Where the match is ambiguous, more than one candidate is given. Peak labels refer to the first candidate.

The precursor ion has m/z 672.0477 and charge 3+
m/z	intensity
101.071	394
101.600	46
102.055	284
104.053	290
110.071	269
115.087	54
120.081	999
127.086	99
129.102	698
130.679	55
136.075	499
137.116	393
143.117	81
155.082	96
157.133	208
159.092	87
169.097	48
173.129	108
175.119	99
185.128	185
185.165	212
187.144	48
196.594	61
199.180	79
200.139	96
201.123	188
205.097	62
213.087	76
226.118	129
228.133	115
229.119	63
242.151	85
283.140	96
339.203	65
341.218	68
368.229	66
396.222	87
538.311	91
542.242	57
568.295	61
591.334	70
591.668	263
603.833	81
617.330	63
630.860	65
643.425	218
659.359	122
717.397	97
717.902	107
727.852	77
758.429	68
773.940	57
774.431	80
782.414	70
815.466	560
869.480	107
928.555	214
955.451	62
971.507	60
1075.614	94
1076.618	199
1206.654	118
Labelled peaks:
m/z 101.07: imm Q
m/z 104.05: imm M
m/z 120.08: imm F
m/z 157.13: a2
m/z 175.12: y1
m/z 185.13: b2
m/z 226.12: int. AGP
m/z 242.15: b3
m/z 283.14: int. GPQ
m/z 339.20: b4
m/z 341.22: int. QLV
m/z 396.22: int. GPQL
m/z 538.31: y10++
m/z 591.33: y16+++
m/z 591.67: y16+++ M+1
m/z 603.83: y11++
m/z 643.43: y6
m/z 659.36: y12-NH3++
m/z 717.40: y13++
m/z 717.90: y13++ M+1
m/z 773.94: y14++
m/z 815.47: y8
m/z 928.56: y9
m/z 1075.61: y10
m/z 1076.62: y10 M+1
m/z 1206.65: y11
Sequences that fit:
1. LAGPQLVQMFIGDGAKLVR isolated at M+1, 90%
Formula: C91H153N25O24S
Calculated monoisotopic mass: 2012.1241 Da
Explained intensity: 52%
Taxon: Homo sapiens
Measured neutral mass: 2013.121 Da (M+1 peak)
Order not shown by the fragments: L1-A2, V7-Q8, G12-D13, G14-V18

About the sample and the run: The sample comes from Homo sapiens. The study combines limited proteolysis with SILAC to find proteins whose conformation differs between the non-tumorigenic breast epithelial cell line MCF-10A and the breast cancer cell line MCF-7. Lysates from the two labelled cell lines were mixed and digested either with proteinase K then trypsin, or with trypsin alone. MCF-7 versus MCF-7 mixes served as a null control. Sample conditions: material: cell lysate; method: SILAC, Q Exactive; silac pair: MCF-10A vs MCF-7. The proteins were cleaved with trypsin. Fragmented using HCD.